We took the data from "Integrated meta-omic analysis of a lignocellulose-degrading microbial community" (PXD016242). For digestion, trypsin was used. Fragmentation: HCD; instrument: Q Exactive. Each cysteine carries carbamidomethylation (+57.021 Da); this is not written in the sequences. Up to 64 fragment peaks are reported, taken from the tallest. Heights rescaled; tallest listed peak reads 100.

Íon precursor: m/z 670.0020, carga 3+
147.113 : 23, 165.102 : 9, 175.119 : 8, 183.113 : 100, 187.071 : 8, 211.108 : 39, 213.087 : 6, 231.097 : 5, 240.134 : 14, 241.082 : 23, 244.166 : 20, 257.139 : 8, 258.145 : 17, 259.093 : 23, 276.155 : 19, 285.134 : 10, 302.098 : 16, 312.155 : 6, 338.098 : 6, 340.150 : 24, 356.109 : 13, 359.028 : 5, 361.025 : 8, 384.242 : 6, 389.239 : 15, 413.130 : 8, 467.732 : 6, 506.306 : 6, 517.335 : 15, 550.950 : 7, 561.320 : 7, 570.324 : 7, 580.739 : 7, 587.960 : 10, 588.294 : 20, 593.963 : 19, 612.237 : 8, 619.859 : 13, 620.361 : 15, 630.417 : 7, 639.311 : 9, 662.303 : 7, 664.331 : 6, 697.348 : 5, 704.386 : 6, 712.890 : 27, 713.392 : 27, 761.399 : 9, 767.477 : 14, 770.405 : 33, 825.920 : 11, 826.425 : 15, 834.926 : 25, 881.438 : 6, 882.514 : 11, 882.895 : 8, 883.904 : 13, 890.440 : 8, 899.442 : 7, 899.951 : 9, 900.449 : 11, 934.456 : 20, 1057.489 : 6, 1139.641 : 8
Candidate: [Gln->pyro-Glu]-QVEEDGEVEKDHIKIEK [99%]
Molecular formula: C86H138N22O33
Calculated mass: 2006.9797 Da
Precursor error: +2.2 ppm
Bonds covered: 12 of 16
From protein: Thermosome subunit beta (thsB, O26885)
Location: 181-197
Precursor neutral mass: 2006.984 Da
Order not shown by the fragments: Q1-V2, G6-E7, E9-D11
Assigned peaks: y1 (147.113); a2 (183.113); int GE (187.071); b2 (211.108); int EE-CO (231.097); int EE-H2O (241.082); y2-H2O (258.145); int EE (259.093); y2 (276.155); int EDG (302.098); a3 (312.155); b3 (340.150); y6++ (384.242); y3 (389.239); y4 (517.335); y9-H2O++ (561.320); y9++ (570.324); y10++ (619.859); y10++ iso1 (620.361); y5 (630.417); precursor-NH3+++ (664.331); y12++ (712.890); y12++ iso1 (713.392); y13-H2O++ (761.399); y6 (767.477); y13++ (770.405); y14-H2O++ (825.920); y14-H2O++ iso1 (826.425); y14++ (834.926); y15-H2O++ (890.440); y15++ (899.442); y15++ iso1 (899.951); y15++ iso2 (900.449); y9 (1139.641)